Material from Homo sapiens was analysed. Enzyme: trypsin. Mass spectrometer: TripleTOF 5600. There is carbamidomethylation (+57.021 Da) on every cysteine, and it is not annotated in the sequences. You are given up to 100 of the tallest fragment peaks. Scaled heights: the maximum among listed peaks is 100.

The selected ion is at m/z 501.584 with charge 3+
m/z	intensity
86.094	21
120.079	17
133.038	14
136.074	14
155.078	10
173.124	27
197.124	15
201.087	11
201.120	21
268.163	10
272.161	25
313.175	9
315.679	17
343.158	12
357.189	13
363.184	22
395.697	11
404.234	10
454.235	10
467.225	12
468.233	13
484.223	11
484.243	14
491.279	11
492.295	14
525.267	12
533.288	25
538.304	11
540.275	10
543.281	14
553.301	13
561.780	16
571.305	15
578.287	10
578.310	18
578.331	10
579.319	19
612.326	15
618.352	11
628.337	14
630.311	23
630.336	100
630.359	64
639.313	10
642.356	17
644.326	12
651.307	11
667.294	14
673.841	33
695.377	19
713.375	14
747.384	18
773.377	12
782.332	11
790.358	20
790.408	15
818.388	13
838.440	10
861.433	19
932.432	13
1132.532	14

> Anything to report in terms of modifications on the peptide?
None to report.

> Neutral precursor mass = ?
1501.730 Da. Working: subtract the proton mass 1.00728 from the m/z, then multiply by 3.

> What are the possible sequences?
- SIAVAEAACPGITDK (prob. 0.99)

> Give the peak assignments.
imm L/I at 86.09; a2 at 173.12; b2 at 201.12; internal PGI at 268.16; b3 at 272.16; y6 2+ at 315.68; internal AEAA at 343.16; y3 at 363.18; y7 2+ at 395.70; y5 at 533.29; b6-H2O at 553.30; b6 at 571.31; y6-H2O at 612.33; y6 at 630.34; b7 at 642.36; b8-H2O at 695.38; b8 at 713.38; y7 at 790.36; y9 at 932.43; y11 at 1132.53